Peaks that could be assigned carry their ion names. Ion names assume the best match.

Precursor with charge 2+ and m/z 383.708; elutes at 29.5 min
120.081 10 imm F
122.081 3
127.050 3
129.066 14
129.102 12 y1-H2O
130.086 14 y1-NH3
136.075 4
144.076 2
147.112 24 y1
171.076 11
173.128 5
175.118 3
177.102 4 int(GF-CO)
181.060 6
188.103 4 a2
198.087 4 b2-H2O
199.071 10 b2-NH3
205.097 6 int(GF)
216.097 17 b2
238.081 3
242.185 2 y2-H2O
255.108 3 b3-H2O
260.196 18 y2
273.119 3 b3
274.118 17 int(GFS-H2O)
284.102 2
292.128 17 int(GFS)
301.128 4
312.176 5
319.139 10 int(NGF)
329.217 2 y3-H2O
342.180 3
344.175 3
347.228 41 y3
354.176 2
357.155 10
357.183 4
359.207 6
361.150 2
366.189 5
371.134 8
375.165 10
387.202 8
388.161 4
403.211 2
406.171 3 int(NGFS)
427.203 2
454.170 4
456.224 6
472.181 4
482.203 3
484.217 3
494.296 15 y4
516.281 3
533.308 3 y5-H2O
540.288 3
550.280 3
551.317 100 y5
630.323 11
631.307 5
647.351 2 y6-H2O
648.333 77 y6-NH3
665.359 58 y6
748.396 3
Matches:
#1 TNGFSLK (confidence 99%)
PTMs: none
Monoisotopic mass: 765.4021 Da
Bonds covered: 6 of 6
Source protein: Poly(ribitol-phosphate) beta-N-acetylglucosaminyltransferase TarS (tarS, A0A0H3JPC6)
Protein's organism: Staphylococcus aureus
Measured neutral mass: 765.401 Da
Order not shown by the fragments: none

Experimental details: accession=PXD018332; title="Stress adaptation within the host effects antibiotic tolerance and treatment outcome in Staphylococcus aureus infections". Sample: Staphylococcus aureus. Sample conditions: extract: insoluble protein fraction, trypsin digest. The protease here was trypsin. Tandem mass spectra were obtained on Q Exactive.